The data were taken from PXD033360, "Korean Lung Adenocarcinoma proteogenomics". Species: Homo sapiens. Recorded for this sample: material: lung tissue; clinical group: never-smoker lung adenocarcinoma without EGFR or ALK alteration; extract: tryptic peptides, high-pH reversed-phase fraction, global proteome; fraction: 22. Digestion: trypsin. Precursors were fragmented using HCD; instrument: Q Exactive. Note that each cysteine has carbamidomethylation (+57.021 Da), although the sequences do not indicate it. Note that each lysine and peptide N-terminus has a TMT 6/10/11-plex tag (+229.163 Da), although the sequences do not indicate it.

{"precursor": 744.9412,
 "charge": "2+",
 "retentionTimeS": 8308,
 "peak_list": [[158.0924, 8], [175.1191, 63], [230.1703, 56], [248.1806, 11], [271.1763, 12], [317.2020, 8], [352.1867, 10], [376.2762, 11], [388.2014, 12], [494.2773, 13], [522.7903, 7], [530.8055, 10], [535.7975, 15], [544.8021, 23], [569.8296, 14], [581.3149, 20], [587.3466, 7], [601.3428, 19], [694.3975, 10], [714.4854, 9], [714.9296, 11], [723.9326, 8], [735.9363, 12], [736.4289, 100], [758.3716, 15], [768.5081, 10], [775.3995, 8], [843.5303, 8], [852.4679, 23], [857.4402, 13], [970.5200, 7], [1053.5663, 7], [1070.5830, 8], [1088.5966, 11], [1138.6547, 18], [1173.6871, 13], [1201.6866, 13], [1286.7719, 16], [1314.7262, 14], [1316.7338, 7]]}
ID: MREEVITLIR (99%)
Chemical formula: C62[13C]4H118N17[15N]O18S | Monoisotopic mass: 1487.8697 Da | Mass error: -1.2 ppm | Share of listed intensity explained: 64% | Cleavages seen: 6 of 9 | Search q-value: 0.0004 | Taxon: Homo sapiens | Neutral mass: 1487.868 Da | Order not shown by the fragments: M1-E3, V5-I6
Fragment ions:
158.0924 y1-17
175.1191 y1
230.1703 intact tag
271.1763 y2-17
494.2773 b6^2
535.7975 b7-18^2
544.8021 b7^2
601.3428 b8^2
714.4854 y6
735.9363 prec-18^2
736.4289 prec-17^2
758.3716 b4-17
775.3995 b4
843.5303 y7
857.4402 b5-17
970.5200 b6-17
1070.5830 b7-18
1088.5966 b7
1173.6871 a8
1201.6866 b8